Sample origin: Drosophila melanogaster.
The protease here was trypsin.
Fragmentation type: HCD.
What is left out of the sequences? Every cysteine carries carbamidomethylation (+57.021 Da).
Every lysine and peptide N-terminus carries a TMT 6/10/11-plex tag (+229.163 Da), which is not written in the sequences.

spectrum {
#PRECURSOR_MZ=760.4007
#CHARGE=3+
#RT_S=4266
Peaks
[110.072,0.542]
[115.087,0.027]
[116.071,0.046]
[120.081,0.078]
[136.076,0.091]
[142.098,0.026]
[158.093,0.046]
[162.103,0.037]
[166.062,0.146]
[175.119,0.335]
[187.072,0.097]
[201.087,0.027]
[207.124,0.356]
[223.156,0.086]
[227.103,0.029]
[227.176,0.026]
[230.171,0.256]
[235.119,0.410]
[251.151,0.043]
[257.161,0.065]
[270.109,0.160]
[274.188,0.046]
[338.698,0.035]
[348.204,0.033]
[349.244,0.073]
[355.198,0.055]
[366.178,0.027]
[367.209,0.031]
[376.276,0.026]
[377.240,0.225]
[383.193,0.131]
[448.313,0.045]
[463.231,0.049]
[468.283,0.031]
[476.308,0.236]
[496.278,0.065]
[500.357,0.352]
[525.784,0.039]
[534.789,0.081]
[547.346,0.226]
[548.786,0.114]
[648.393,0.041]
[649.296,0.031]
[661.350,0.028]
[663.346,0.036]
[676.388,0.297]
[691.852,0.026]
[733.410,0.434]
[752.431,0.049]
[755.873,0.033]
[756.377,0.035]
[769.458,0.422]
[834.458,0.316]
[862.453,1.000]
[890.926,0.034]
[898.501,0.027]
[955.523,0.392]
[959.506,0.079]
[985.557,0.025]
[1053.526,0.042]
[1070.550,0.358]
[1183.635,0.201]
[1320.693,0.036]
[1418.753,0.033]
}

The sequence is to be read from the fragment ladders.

The precursor ion at m/z 760.4007 carries charge 3+, so its neutral mass is 2278.180 Da.

From the C-terminus, the y series, with water plus one proton (19.018) as its origin:
y1 175.119: +156.101 = R
y2 274.188: +99.069 = V
y4 500.357: +226.169 = tentatively L/I + L/I
y(n) 769.458: +269.101 = a stretch that the mass alone does not identify
y(n) 898.501: +129.043 = E
y(n) 955.523: +57.022 = G
y(n) 1070.550: +115.027 = D
y(n) 1183.635: +113.085 = L/I
y(n) 1320.693: +137.058 = H
How far from the last y ion to MH+? 958.49 = a stretch that the mass alone does not identify

b series, N-terminal end first, starting from the mass of a proton (1.007):
b1 377.240: +376.233 = F with the terminal +229.16
b2 476.308: +99.068 = V
b3 547.346: +71.038 = A
b4 676.388: +129.042 = E
b5 733.410: +57.022 = G
b6 862.453: +129.043 = E
b7 959.506: +97.053 = P

Result: FVAEGEPHLDGE(269.101 Da)(226.169 Da)VR, incomplete where a mass is shown. L stands for leucine or isoleucine, which have the same mass.

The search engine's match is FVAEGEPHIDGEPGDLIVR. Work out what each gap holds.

PGD weighs 269.101, for the gap of 269.101.
LI weighs 226.168, for the gap of 226.169.
Its calculated mass is 2278.180 Da, and the precursor gives 2278.180.

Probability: 99%
Peak identities:
imm(H) 110.072
imm(F) 120.081
y1-NH3 158.093
y1 175.119
internal-EG 187.072
internal-AE 201.087
internal-PH-CO 207.124
internal-HI-CO 223.156
internal-EP 227.103
internal-LI 227.176
intact tag 230.171
internal-PH 235.119
internal-HI 251.151
y2-NH3 257.161
internal-PGD 270.109
y2 274.188
internal-PHI 348.204
a1 349.244
internal-HID 366.178
b1 377.240
internal-PGDL 383.193
a2 448.313
internal-PHID 463.231
b2 476.308
internal-PGDLI 496.278
y4 500.357
b3 547.346
b8²⁺ 548.786
a4 648.393
internal-PHIDGE 649.296
b4 676.388
b5 733.410
y7-NH3 752.431
b12²⁺ 755.873
b12²⁺+i 756.377
y7 769.458
a6 834.458
b6 862.453
y8 898.501
y9 955.523
b7 959.506
y10-NH3 1053.526
y10 1070.550
y11 1183.635
y12 1320.693